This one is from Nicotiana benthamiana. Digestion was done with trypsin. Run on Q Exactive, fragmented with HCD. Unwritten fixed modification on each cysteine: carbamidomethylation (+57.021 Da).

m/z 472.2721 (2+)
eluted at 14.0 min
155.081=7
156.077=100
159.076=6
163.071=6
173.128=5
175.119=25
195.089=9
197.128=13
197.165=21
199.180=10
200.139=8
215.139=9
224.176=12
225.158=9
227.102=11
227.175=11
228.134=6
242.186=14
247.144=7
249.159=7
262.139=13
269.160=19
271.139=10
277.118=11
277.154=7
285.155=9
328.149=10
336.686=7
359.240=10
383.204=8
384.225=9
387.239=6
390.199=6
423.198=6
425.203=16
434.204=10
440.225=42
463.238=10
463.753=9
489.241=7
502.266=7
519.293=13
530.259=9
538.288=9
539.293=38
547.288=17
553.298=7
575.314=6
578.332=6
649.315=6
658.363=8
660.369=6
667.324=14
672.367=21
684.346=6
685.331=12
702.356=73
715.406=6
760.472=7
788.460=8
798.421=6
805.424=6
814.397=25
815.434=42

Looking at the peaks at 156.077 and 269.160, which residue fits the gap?
For a gap of 113.083, the match is leucine or isoleucine (L/I), with residue mass 113.084.

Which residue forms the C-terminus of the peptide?
Histidine [H].

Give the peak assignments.
156.08 = y1; 269.16 = y2; 383.20 = y3; 440.23 = y4; 539.29 = y5; 702.36 = y6; 815.43 = y7; 242.19 = b2; 788.46 = b7; 423.20 = y4-17; 685.33 = y6-17; 798.42 = y7-17; 224.18 = b2-18; 225.16 = b2-17; 387.24 = b3-18; 760.47 = a7; 463.75 = precursor-17^2; 200.14 = int. NL-28; 228.13 = int. NL; 249.16 = int. LY-28; 271.14 = int. VGN; 277.15 = int. LY; 285.16 = int. GNL; 384.23 = int. VGNL; 434.20 = int. YVGN

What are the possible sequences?
KLYVGNLH (99%)

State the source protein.
RNA-binding protein 39 (LOC104224912, A0A1U7W8I2, Nicotiana sylvestris), residues 317 to 324 (not unique: other genes encoding it, 1).

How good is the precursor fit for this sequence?
Error in ppm: +1.0 (calculated m/z 472.2716).

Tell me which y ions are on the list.
y1, y2, y3, y4, y5, y6 and y7.